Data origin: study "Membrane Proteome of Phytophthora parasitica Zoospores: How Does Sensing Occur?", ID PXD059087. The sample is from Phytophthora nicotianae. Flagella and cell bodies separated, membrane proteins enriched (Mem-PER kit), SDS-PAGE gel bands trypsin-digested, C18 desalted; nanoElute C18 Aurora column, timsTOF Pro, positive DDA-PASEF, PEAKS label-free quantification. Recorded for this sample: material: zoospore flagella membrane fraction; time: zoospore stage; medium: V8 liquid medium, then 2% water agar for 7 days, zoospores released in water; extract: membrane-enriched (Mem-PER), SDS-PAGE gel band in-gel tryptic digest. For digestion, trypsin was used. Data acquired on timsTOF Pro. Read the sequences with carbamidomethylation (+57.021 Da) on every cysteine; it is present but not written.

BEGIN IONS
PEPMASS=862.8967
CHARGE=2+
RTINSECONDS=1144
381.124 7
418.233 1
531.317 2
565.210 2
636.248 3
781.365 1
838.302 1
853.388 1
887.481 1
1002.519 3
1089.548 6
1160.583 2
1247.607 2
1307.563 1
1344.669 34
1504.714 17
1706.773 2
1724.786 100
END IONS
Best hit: YGCPSASDEQVIEAAK
Chance of being right: 99%
Other contenders: none
PTMs: only the fixed ones
Calculated monoisotopic mass: 1723.7723 Da
Precursor mass error: +3.8 ppm
Backbone bonds with an ion: 10 of 15
Residues whose order the peaks leave open: E9-V11, E13-K16
Peaks accounted for: [(381.124, "b(3)"), (418.233, "y(4)"), (531.317, "y(5)"), (565.210, "b(5)"), (636.248, "b(6)"), (781.365, "y(15)^2"), (838.302, "b(8)"), (887.481, "y(8)"), (1002.519, "y(9)"), (1089.548, "y(10)"), (1160.583, "y(11)"), (1247.607, "y(12)"), (1307.563, "b(12)"), (1344.669, "y(13)"), (1504.714, "y(14)"), (1724.786, "prec")]